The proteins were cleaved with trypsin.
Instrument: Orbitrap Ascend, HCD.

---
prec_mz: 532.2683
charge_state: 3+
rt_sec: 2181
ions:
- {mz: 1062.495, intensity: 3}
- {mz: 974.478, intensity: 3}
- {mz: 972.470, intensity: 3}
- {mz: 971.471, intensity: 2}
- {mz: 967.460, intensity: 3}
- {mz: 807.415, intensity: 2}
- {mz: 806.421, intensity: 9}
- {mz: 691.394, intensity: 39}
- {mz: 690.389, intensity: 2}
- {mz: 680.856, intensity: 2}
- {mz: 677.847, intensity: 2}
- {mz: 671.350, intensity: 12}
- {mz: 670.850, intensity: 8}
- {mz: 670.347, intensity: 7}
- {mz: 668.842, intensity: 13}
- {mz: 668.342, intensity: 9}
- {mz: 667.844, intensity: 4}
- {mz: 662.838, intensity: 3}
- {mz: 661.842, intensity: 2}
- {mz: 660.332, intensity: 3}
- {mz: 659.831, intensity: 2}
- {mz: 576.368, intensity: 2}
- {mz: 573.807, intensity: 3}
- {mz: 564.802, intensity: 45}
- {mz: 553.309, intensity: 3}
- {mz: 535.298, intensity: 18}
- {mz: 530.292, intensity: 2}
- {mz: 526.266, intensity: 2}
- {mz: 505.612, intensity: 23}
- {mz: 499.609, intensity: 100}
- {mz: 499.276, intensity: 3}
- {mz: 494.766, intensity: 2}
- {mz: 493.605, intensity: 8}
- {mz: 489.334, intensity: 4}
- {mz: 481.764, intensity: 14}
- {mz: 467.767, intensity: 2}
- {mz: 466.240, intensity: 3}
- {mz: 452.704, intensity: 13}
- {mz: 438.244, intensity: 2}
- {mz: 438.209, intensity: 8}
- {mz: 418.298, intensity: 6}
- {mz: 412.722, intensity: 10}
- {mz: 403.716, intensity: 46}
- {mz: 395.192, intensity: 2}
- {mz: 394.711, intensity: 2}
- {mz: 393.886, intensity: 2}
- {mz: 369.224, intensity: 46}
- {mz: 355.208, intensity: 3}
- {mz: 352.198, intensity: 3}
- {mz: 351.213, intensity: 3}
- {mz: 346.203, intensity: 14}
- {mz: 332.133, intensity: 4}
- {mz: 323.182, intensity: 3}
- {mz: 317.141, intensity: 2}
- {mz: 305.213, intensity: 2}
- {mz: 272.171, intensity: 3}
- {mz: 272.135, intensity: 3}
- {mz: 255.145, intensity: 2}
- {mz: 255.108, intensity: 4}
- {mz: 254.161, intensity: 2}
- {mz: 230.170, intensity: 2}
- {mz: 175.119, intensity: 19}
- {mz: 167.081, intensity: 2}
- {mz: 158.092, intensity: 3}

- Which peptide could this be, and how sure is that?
  [TMTpro]-LASDDRPS[Phospho]PPR - 99%

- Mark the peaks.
  y_1-NH3 at 158.092 | y_1 at 175.119 | y_2-H2O at 254.161 | y_2-NH3 at 255.145 | internal DR at 272.135 | y_2 at 272.171 | whole tag at 305.213 | y_5^2 at 317.141 | y_6-H3PO4^2 at 346.203 | y_3-H2O at 351.213 | y_3-NH3 at 352.198 | y_3 at 369.224 | y_6^2 at 395.192 | y_7-H3PO4^2 at 403.716 | b_1 at 418.298 | y_4-H3PO4 at 438.244 | y_7^2 at 452.704 | b_6^2 at 481.764 | b_2 at 489.334 | precursor-H3PO4^3 at 499.609 | precursor-H2O^3 at 526.266 | b_7^2 at 530.292 | y_5-H3PO4 at 535.298 | b_8-H3PO4^2 at 564.802 | b_3 at 576.368 | b_4 at 691.394 | b_5 at 806.421

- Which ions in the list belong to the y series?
  y1, y2, y3, y5, y6 and y7.